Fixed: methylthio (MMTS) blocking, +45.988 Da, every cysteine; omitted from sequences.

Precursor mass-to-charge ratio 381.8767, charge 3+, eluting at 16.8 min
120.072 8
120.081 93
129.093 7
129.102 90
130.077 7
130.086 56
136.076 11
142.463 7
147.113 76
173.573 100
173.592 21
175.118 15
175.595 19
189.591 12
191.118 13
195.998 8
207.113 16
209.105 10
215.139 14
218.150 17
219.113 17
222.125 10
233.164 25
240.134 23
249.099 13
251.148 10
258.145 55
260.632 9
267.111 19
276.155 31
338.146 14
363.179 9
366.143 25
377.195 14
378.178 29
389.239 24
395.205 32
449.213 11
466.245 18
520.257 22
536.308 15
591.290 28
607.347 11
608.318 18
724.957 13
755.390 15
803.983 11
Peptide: KEHAAAFIEK (very strong)
Calculated mass: 1142.6084 Da
Bond coverage: 8 of 9
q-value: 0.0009
Protein match: ABPA2 (Scgb1b2, O35176)
Protein positions: 77-86
Observed mass: 1142.608 Da
Specificity: one end was not made by the enzyme
Order not shown by the fragments: K1-E2
Matched peaks: 120.081 -> immonium F, 129.102 -> y1-H2O, 130.086 -> y1-NH3, 147.113 -> y1, 189.591 -> b3-NH3^2, 191.118 -> internal AF-CO, 209.105 -> internal HA, 219.113 -> internal AF, 240.134 -> b2-H2O, 249.099 -> internal EH-H2O, 258.145 -> b2, 260.632 -> b5-NH3^2, 267.111 -> internal EH, 276.155 -> y2, 338.146 -> internal EHA, 377.195 -> b3-H2O, 378.178 -> b3-NH3, 389.239 -> y3, 395.205 -> b3, 449.213 -> b4-NH3, 466.245 -> b4, 520.257 -> b5-NH3, 536.308 -> y4, 591.290 -> b6-NH3, 607.347 -> y5, 608.318 -> b6, 755.390 -> b7

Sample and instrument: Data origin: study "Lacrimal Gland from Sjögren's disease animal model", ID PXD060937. Sampled organism(s): Mus musculus. Proteins were proteolysed with trypsin. MS2 spectra: HCD, acquired on Orbitrap Fusion ETD.